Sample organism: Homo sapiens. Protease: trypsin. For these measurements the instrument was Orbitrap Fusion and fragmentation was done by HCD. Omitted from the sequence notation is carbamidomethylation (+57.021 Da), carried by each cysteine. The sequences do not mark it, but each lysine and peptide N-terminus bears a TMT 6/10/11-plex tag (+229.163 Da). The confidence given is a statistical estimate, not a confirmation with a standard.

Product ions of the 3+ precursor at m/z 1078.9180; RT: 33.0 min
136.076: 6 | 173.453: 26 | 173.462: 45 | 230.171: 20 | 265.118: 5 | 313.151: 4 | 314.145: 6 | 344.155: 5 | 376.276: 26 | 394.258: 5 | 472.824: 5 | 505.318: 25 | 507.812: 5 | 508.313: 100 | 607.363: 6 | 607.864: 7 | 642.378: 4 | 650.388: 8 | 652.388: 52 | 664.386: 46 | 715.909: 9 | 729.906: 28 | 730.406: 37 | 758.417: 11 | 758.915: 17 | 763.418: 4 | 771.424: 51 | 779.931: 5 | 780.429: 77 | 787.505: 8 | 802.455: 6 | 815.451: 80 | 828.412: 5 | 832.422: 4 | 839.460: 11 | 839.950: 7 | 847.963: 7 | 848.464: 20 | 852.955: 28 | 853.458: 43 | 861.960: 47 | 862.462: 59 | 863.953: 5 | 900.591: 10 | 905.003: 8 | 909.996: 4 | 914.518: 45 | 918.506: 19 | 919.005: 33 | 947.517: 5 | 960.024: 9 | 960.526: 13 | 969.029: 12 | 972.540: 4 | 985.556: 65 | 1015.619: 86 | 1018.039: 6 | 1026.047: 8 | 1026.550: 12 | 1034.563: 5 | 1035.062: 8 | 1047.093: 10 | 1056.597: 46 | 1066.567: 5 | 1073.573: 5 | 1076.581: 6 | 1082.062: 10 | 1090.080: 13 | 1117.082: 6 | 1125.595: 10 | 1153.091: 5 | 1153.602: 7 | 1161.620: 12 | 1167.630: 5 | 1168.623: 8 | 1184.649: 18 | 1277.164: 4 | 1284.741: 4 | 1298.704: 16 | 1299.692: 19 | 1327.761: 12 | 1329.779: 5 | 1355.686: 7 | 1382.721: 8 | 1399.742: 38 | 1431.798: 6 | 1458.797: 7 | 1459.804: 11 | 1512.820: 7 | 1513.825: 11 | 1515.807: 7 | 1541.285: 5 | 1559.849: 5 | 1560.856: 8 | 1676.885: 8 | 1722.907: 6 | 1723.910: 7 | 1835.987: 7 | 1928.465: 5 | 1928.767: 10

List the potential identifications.
- AKELDPTNMTYITNQAAVYFEK (99%)

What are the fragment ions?
imm(Y) 136.076, whole tag 230.171, int. TY 265.118, int. PTN 313.151, int. NQA 314.145, int. TNQ 344.155, y1 376.276, b3 2+ 394.258, y2 505.318, b5 2+ 508.313, b7 2+ 607.363, b7 2+ M+1 607.864, y3 652.388, b8 2+ 664.386, b9 2+ 729.906, b9 2+ M+1 730.406, b10-H2O 2+ 771.424, b10 2+ 780.429, b3 787.505, y4 815.451, b11-H2O 2+ 852.955, b11-H2O 2+ M+1 853.458, b11 2+ 861.960, b11 2+ M+1 862.462, b4 900.591, b12-NH3 2+ 909.996, y5 914.518, b12 2+ 918.506, b12 2+ M+1 919.005, b13-H2O 2+ 960.024, b13-H2O 2+ M+1 960.526, b13 2+ 969.029, y6 985.556, b5 1015.619, b14 2+ 1026.047, b14 2+ M+1 1026.550, y7 1056.597, b15 2+ 1090.080, b16-NH3 2+ 1117.082, b16 2+ 1125.595, y8-NH3 1167.630, y8 1184.649, y9 1298.704, b8 1327.761, y10-NH3 1382.721, y10 1399.742, b9 1458.797, b9 M+1 1459.804, y11 1512.820, y11 M+1 1513.825, b10 1559.849, b10 M+1 1560.856, b11 1722.907, b11 M+1 1723.910, b12 1835.987

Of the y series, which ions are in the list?
y1, y2, y3, y4, y5, y6, y7, y8, y9, y10 and y11.

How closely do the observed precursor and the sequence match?
Against the calculated m/z of 1078.9156, the error is +2.2 ppm.